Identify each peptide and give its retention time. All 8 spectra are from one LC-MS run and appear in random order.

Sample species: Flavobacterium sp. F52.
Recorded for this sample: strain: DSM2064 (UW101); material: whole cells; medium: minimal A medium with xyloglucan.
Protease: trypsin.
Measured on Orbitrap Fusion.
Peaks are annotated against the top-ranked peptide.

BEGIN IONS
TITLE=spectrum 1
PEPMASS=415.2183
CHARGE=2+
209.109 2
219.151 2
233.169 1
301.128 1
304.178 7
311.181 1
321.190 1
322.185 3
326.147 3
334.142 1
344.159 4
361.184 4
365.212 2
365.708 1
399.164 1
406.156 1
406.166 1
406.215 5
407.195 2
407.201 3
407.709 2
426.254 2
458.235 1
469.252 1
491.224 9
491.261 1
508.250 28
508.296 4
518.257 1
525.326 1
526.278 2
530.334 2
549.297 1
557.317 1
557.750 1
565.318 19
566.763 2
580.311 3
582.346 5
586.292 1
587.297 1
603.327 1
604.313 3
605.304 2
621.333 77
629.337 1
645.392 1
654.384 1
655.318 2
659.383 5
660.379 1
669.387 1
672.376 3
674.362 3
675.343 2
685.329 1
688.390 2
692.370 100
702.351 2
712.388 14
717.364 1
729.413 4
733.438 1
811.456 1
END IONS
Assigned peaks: 361.184 is y3 +GER | 508.250 is y4 +F | 621.333 is y5 +L | 692.370 is y6 +A | 322.185 is b3 +HAL | 469.252 is b4 +F | 526.278 is b5 +G | 655.318 is b6 +E | 344.159 is y3-NH3 | 491.224 is y4-NH3 | 603.327 is y5-H2O | 604.313 is y5-NH3 | 674.362 is y6-H2O | 675.343 is y6-NH3 | 304.178 is b3-H2O | 406.215 is prec-H2O 2+
ID: HALFGER (very high)
tR = 15.4 min

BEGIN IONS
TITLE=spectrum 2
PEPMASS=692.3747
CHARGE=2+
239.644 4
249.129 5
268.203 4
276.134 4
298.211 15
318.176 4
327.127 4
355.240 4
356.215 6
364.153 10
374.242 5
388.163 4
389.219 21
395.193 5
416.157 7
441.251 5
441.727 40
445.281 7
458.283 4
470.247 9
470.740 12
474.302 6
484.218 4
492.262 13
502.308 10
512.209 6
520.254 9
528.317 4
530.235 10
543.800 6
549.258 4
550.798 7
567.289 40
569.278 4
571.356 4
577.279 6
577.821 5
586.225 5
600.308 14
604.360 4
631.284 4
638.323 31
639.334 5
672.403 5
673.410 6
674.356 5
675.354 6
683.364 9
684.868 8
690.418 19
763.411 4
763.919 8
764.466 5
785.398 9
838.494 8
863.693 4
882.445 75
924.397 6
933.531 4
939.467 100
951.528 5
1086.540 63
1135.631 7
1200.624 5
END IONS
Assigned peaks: 567.289 is y5 | 638.323 is y6 +A | 785.398 is y7 +F | 882.445 is y8 +P | 441.727 is y8 2+ | 939.467 is y9 +G | 470.247 is y9 2+ | 1086.540 is y10 +F | 600.308 is y11 2+ +L | 298.211 is b3 +ALL | 445.281 is b4 +F | 502.308 is b5 +G | 492.262 is y4-H2O | 683.364 is prec-H2O 2+ | 276.134 is int FAG | 374.242 is int LLF | 520.254 is int PFAGF
ID: ALLFGPFAGFSTR (very high)
tR = 43.7 min

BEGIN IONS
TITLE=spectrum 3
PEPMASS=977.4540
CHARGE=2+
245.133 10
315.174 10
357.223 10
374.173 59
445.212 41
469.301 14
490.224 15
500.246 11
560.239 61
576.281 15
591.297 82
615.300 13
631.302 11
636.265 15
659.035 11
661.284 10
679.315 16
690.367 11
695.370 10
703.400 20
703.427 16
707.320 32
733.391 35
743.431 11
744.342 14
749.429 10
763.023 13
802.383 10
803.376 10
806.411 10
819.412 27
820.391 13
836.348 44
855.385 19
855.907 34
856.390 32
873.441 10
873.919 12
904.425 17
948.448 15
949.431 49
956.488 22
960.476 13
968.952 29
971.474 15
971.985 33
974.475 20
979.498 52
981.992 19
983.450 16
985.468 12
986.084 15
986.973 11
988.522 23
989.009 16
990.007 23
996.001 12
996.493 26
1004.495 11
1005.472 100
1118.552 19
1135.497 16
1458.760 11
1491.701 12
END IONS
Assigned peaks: 591.297 is y5 | 690.367 is y6 +V | 819.412 is y7 +E | 948.448 is y8 +E | 1005.472 is y9 +G | 1118.552 is y10 +I | 855.385 is y15 2+ | 245.133 is b2 +MI | 374.173 is b3 +E | 445.212 is b4 +A | 560.239 is b5 +D | 836.348 is b7 +FE | 949.431 is b8 +I | 1135.497 is b10 +GE | 802.383 is y7-NH3 | 615.300 is y11-H2O 2+ | 1491.701 is y13-H2O
ID: MIEADFEIGEEVSEEVK (very high)
tR = 49.1 min

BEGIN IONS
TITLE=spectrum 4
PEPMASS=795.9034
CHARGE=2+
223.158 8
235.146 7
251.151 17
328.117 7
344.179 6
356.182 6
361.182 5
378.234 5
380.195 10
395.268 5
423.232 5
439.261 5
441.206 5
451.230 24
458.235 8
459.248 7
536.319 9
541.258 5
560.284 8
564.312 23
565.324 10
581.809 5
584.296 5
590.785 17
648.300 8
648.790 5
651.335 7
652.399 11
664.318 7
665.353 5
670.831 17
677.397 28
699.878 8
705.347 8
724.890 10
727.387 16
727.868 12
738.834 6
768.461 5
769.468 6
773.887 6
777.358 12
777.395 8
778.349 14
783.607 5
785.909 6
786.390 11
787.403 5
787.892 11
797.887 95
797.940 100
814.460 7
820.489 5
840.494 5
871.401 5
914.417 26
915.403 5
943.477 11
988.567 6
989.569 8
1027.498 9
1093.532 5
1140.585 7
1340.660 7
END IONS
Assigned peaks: 361.182 is y3 +GER | 458.235 is y4 +P | 777.358 is y7 +SMT | 914.417 is y8 +H | 1027.498 is y9 +I | 1140.585 is y10 +I | 1340.660 is y12 +EA | 670.831 is y12 2+ | 727.387 is y13 2+ +I | 251.151 is b2 +HI | 380.195 is b3 +E | 451.230 is b4 +A | 564.312 is b5 +I | 677.397 is b6 +I | 814.460 is b7 +H | 441.206 is y4-NH3 | 223.158 is a2 | 536.319 is a5 | 787.403 is prec-NH3 2+
ID: HIEAIIHSMTPGER (very high)
tR = 24.5 min

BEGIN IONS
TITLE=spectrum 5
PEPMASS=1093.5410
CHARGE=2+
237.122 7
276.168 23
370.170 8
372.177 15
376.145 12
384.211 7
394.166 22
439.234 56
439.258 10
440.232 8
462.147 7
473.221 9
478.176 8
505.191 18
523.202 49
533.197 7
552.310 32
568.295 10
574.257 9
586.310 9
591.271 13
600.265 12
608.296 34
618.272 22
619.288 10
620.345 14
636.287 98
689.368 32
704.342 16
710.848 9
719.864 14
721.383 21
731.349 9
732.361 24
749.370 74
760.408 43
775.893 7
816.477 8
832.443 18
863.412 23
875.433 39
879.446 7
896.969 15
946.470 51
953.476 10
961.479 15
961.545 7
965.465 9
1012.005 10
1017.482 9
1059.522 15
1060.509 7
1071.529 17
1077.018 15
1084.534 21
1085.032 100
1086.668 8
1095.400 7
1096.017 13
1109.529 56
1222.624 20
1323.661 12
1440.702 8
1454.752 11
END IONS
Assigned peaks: 276.168 is y2 +TR | 439.234 is y3 +Y | 552.310 is y4 +L | 689.368 is y5 +H | 760.408 is y6 +A | 875.433 is y7 +D | 946.470 is y8 +A | 1109.529 is y9 +Y | 1222.624 is y10 +L | 1323.661 is y11 +T | 775.893 is y13 2+ +LN | 832.443 is y14 2+ +L | 896.969 is y15 2+ +E | 961.479 is y16 2+ +E | 1012.005 is y17 2+ +T | 394.166 is b3 +YTE | 523.202 is b4 +E | 636.287 is b5 +L | 749.370 is b6 +L | 863.412 is b7 +N | 710.848 is y12-NH3 2+ | 376.145 is b3-H2O | 505.191 is b4-H2O | 618.272 is b5-H2O | 731.349 is b6-H2O | 1059.522 is b9-H2O | 1060.509 is b9-NH3 | 237.122 is a2 | 1084.534 is prec-H2O 2+ | 1085.032 is prec-NH3 2+ | 372.177 is int EEL | 473.221 is int TEEL
ID: YTEELLNTLYADAHLYTR (very high)
tR = 42.2 min

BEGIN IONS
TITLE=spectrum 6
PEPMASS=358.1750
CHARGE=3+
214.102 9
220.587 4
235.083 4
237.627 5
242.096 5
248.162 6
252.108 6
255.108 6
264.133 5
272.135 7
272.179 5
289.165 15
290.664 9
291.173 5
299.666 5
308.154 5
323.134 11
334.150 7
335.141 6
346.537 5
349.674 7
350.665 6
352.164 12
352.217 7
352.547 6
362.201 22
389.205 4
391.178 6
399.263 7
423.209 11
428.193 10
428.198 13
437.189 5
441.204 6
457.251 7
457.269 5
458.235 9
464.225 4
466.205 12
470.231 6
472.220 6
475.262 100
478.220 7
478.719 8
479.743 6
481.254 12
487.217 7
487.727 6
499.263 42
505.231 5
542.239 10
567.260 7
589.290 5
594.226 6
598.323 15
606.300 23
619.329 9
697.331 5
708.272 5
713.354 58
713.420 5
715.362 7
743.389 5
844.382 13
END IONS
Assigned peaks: 248.162 is y2 +TK | 362.201 is y3 +N | 499.263 is y4 +H | 598.323 is y5 +V | 299.666 is y5 2+ | 713.354 is y6 +D | 844.382 is y7 +M | 487.217 is y8 2+ +E | 481.254 is y4-H2O | 290.664 is y5-H2O 2+ | 478.220 is y8-H2O 2+ | 478.719 is y8-NH3 2+ | 352.164 is prec-H2O 3+
ID: VEMDVHNTK (very high)
tR = 12.0 min

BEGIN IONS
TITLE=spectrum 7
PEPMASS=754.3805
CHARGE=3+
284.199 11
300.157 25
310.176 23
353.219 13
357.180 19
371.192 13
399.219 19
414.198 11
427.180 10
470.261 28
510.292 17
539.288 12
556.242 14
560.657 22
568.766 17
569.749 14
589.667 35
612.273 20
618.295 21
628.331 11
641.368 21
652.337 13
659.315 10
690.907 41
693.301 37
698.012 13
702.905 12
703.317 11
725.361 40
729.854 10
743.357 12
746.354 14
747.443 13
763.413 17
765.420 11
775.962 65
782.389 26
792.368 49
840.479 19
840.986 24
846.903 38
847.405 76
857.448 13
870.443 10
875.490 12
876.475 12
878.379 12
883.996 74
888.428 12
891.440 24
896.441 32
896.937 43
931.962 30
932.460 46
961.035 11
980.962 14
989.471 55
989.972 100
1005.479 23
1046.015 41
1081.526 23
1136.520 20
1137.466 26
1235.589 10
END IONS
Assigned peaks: 310.176 is y2 +YK | 556.242 is y4 +MD | 693.301 is y5 +H | 792.368 is y6 +V | 891.440 is y7 +V | 1005.479 is y8 +N | 1136.520 is y9 +M | 568.766 is y9 2+ | 1235.589 is y10 +V | 618.295 is y10 2+ | 725.361 is y12 2+ +TI | 846.903 is y14 2+ +NE | 896.441 is y15 2+ +V | 931.962 is y16 2+ +A | 989.471 is y17 2+ +D | 1046.015 is y18 2+ +I | 1081.526 is y19 2+ +A | 284.199 is b3 +VAI | 399.219 is b4 +D | 470.261 is b5 +A | 980.962 is y17-NH3 2+ | 300.157 is int AID | 371.192 is int AIDA | 414.198 is int AVNE | 847.405 is y14 2+ isotope | 896.937 is y15 2+ isotope | 932.460 is y16 2+ isotope | 989.972 is y17 2+ isotope
ID: VAIDAVNETIVMNVVHMDYK (very high)
tR = 42.2 min

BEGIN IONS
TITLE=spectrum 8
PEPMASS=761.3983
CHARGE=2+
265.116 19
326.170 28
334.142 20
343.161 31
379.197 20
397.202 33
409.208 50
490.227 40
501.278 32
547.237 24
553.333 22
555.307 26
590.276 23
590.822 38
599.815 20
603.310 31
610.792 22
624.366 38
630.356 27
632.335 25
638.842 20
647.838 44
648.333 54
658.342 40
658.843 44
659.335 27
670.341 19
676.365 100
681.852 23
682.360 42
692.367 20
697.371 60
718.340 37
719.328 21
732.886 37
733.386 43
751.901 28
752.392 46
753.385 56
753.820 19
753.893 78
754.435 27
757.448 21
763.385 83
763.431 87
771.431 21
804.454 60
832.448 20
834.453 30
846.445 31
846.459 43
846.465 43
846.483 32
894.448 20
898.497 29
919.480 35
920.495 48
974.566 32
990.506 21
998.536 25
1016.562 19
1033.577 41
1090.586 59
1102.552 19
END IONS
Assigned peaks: 409.208 is y3 +FDK | 676.365 is y6 +PVA | 804.454 is y7 +K | 919.480 is y8 +D | 647.838 is y11 2+ +DFL | 697.371 is y12 2+ +V | 732.886 is y13 2+ +A | 343.161 is b4 | 490.227 is b5 +F | 603.310 is b6 +L | 718.340 is b7 +D | 846.445 is b8 +K | 659.335 is y6-NH3 | 638.842 is y11-H2O 2+ | 752.392 is prec-H2O 2+ | 334.142 is int AFD | 733.386 is y13 2+ isotope
ID: GAVDFLDKPVAFDK (very high)
tR = 35.4 min